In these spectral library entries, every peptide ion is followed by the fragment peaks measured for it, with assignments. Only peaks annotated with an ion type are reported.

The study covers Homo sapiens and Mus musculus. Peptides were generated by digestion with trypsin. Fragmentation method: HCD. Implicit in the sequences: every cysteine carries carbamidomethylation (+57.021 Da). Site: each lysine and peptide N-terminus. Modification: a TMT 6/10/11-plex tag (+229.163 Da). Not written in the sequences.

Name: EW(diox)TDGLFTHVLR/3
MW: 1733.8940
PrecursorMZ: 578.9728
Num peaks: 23
110.071 15 immonium H
120.080 51 immonium F
175.118 30 y1
230.169 7 intact tag
237.134 9 int(HV)
239.113 11 int(TH)
262.667 37 y4²⁺
288.201 14 y2
313.189 8 y5²⁺
359.210 11 b1
386.181 7 int(FTH)
386.726 12 y6²⁺
387.270 33 y3
485.251 8 int(FTHV)
524.329 45 y4
577.280 17 b2
625.377 56 y5
754.440 8 y6-H2O
772.443 44 y6
793.355 39 b4
850.374 100 b5
942.540 11 y8
963.460 39 b6
Confidence: 90%

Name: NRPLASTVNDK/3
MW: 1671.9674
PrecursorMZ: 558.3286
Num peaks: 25
230.169 100 intact tag
250.660 4 b2²⁺
290.673 11 b3-NH3²⁺
344.211 6 b1
376.275 69 y1
382.734 5 b5-NH3²⁺
434.764 7 b6²⁺
476.282 5 b7-H2O²⁺
483.285 24 b2-NH3
485.288 14 b7²⁺
491.302 18 y2
500.310 5 b2
534.822 5 b8²⁺
535.321 6 b8²⁺ M+1
552.659 5 p-NH3³⁺
552.989 9 p-NH3³⁺ M+1
591.845 6 b9²⁺
605.344 44 y3
649.354 13 b10²⁺
693.422 14 b4-NH3
704.410 10 y4
764.458 8 b5-NH3
851.482 7 b6-NH3
892.487 6 y6
952.540 5 b7-NH3
Confidence: 99%